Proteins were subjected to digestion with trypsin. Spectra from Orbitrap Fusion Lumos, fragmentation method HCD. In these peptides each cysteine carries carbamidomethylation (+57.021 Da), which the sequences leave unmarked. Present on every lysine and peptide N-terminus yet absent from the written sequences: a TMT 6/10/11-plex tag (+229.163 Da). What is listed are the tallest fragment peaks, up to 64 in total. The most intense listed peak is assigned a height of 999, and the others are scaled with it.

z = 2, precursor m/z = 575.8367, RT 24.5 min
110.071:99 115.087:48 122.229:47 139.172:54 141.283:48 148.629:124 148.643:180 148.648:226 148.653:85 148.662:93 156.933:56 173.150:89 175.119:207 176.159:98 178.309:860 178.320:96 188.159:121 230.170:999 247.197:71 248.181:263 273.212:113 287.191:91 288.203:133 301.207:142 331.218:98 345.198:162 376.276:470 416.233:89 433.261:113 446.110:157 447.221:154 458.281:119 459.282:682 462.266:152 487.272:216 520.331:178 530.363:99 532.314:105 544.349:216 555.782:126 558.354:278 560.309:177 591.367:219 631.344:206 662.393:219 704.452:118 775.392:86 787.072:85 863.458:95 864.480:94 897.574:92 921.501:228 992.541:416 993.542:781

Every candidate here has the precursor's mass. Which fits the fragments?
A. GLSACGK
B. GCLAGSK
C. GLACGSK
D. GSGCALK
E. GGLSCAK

B. Matched fragment ions of the b and y series: 5 for A, 10 for B, 6 for C, 4 for D and 4 for E.

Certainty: near certain, 99%
Peak identities:
376.276	y1+
520.331	y3+
591.367	y4+
704.452	y5+
864.480	y6+
287.191	b1+
447.221	b2+
560.309	b3+
631.344	b4+
775.392	b6+
532.314	a3+
230.170	cleaved tag